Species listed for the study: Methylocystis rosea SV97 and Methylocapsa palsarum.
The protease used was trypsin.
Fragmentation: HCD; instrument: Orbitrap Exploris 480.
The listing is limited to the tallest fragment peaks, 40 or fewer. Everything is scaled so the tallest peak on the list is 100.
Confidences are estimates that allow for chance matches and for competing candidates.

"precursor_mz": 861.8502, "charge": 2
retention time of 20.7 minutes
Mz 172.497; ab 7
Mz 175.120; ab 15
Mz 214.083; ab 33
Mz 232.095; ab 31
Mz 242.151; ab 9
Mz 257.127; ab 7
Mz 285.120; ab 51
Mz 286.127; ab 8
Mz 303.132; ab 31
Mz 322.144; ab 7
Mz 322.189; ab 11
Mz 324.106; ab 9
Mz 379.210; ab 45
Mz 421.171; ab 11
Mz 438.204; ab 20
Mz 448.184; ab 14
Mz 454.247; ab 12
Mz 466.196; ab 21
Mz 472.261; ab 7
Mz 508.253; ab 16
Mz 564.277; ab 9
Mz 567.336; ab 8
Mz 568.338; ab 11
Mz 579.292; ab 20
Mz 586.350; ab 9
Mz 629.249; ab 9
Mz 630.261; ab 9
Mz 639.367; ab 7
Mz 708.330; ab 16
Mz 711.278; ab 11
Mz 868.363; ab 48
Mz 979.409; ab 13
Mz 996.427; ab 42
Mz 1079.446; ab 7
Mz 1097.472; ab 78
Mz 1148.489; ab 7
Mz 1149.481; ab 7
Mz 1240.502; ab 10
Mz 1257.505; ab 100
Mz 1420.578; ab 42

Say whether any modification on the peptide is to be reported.
Yes. Modification entry: carbamidomethylation on C6 and carbamidomethylation on C9.

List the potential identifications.
SGSAYC(cam)TQC(cam)EAEGFR
Match confidence: 0.99

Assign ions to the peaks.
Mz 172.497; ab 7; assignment n/a
Mz 175.120; ab 15; assignment y1
Mz 214.083; ab 33; assignment b3-H2O
Mz 232.095; ab 31; assignment b3
Mz 242.151; ab 9; assignment n/a
Mz 257.127; ab 7; assignment n/a
Mz 285.120; ab 51; assignment b4-H2O
Mz 286.127; ab 8; assignment n/a
Mz 303.132; ab 31; assignment b4
Mz 322.144; ab 7; assignment int(SAY)
Mz 322.189; ab 11; assignment y2
Mz 324.106; ab 9; assignment int(YC(cam))
Mz 379.210; ab 45; assignment y3
Mz 421.171; ab 11; assignment n/a
Mz 438.204; ab 20; assignment a5
Mz 448.184; ab 14; assignment b5-H2O
Mz 454.247; ab 12; assignment n/a
Mz 466.196; ab 21; assignment b5
Mz 472.261; ab 7; assignment n/a
Mz 508.253; ab 16; assignment y4
Mz 564.277; ab 9; assignment n/a
Mz 567.336; ab 8; assignment n/a
Mz 568.338; ab 11; assignment n/a
Mz 579.292; ab 20; assignment y5
Mz 586.350; ab 9; assignment n/a
Mz 629.249; ab 9; assignment y10^2
Mz 630.261; ab 9; assignment n/a
Mz 639.367; ab 7; assignment n/a
Mz 708.330; ab 16; assignment y6
Mz 711.278; ab 11; assignment n/a
Mz 868.363; ab 48; assignment y7
Mz 979.409; ab 13; assignment y8-NH3
Mz 996.427; ab 42; assignment y8
Mz 1079.446; ab 7; assignment n/a
Mz 1097.472; ab 78; assignment y9
Mz 1148.489; ab 7; assignment n/a
Mz 1149.481; ab 7; assignment n/a
Mz 1240.502; ab 10; assignment n/a
Mz 1257.505; ab 100; assignment y10
Mz 1420.578; ab 42; assignment y11

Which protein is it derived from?
Aminopeptidase N (pepN, A0ABX6EIG8, Methylocystis rosea), residues 118 to 132 (shared; other genes: 1).

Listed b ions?
b3, b4 and b5.

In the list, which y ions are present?
y1, y2, y3, y4, y5, y6, y7, y8, y9, y10 and y11.